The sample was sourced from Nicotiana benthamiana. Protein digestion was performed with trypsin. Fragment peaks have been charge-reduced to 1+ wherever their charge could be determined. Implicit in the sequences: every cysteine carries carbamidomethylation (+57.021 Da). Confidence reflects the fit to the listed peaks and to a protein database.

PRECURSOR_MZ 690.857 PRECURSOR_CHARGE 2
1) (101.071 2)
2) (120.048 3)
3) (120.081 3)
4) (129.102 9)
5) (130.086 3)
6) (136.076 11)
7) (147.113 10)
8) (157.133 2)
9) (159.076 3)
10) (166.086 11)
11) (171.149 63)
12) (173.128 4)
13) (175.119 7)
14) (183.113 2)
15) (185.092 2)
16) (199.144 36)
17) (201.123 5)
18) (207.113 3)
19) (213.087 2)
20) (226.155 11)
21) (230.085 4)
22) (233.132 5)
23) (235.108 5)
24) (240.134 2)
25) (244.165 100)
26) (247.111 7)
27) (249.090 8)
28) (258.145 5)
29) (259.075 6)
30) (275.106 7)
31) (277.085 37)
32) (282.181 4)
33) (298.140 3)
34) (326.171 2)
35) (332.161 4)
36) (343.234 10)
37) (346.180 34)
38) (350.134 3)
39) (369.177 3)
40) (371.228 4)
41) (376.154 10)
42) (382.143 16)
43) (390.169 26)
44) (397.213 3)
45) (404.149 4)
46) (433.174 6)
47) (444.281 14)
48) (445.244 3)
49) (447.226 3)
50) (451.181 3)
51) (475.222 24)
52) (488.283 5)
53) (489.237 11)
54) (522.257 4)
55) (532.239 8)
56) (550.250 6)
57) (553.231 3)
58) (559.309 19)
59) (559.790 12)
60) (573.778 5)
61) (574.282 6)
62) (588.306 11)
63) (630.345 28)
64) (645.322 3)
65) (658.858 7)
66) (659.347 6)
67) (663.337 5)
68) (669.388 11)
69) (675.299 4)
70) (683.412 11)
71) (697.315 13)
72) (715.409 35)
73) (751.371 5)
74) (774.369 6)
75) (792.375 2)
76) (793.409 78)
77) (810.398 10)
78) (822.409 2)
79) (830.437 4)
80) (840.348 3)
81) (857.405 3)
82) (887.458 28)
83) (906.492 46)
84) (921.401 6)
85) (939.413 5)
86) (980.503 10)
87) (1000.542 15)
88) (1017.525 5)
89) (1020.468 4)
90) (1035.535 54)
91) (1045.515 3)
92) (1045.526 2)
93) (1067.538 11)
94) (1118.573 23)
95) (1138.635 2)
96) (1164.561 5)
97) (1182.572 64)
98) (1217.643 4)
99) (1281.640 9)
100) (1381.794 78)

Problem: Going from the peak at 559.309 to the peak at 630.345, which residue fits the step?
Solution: Peak-to-peak difference 71.036; matches alanine (A), residue mass 71.037.

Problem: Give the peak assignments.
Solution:
129.10	y_1-H2O
130.09	y_1-NH3
136.08	imm Y
147.11	y_1
171.15	a_2
173.13	int TV-CO
183.11	int TV-H2O
199.14	b_2
201.12	int TV
207.11	int YA-CO
226.16	y_2-H2O
235.11	int YA
244.17	y_2
247.11	int VM[+15.9949]
249.09	int M[+15.9949]E-CO
259.08	int M[+15.9949]E-H2O
277.09	int M[+15.9949]E
282.18	b_3-CH4SO
343.23	y_3
346.18	b_3
350.13	int YAD
376.15	int VM[+15.9949]E
390.17	int M[+15.9949]EL
444.28	y_4
447.23	a_4
451.18	int YADT
475.22	b_4
489.24	int VM[+15.9949]EL
553.23	int M[+15.9949]ELY
559.31	y_5
588.31	b_5
630.35	y_6
658.86	precursor-CH4SO++
751.37	b_6
793.41	y_7
822.41	b_7
906.49	y_8
1017.53	y_9-H2O
1020.47	b_9-H2O
1035.54	y_9
1118.57	y_10-CH4SO
1164.56	y_10-H2O
1182.57	y_10
1217.64	y_11-CH4SO
1281.64	y_11

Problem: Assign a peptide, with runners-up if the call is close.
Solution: VVM[+15.9949]ELYADTVPK (99%)

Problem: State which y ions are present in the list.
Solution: y1, y2, y3, y4, y5, y6, y7, y8, y9, y10 and y11.

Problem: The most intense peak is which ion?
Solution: m/z 244.165 is assigned as y_2, that is, the last 2 residues (PK), charge 1+.

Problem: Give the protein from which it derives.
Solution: Peptidyl-prolyl cis-trans isomerase (LOC104236415, A0A1U7XG51, Nicotiana sylvestris), residues 20 to 31; it is shared, with other genes numbering 1.